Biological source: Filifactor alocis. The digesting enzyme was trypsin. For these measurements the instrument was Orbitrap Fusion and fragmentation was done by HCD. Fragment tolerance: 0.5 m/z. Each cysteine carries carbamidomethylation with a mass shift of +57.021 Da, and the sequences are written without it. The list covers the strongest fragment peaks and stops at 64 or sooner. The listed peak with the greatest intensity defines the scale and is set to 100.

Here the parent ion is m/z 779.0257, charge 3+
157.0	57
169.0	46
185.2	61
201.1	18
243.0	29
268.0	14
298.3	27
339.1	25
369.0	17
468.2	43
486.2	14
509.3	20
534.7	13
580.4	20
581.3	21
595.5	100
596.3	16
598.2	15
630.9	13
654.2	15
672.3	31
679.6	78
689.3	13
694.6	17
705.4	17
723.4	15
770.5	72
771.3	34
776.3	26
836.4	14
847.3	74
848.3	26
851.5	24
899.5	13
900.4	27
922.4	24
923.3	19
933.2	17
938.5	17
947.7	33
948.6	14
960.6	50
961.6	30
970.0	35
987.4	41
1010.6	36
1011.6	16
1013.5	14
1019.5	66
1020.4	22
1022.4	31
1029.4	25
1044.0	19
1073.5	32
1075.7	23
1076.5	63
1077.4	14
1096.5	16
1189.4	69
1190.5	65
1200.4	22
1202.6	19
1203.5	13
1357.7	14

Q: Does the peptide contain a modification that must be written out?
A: Yes, record oxidation on M9.

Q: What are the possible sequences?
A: ALIVCRDDM(+15.99)SEEEVYNFTK
Conf.: near certain
Other contenders: none found

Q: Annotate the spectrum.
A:
509.3 y4
672.3 y5
900.4 y7
1029.4 y8
970.0 y15++
1019.5 y16++
1076.5 y17++
185.2 b2
298.3 b3
157.0 a2
654.2 b11++ or y5-H2O

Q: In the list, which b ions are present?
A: b2 and b3.

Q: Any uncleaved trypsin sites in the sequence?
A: n = 1; after R6.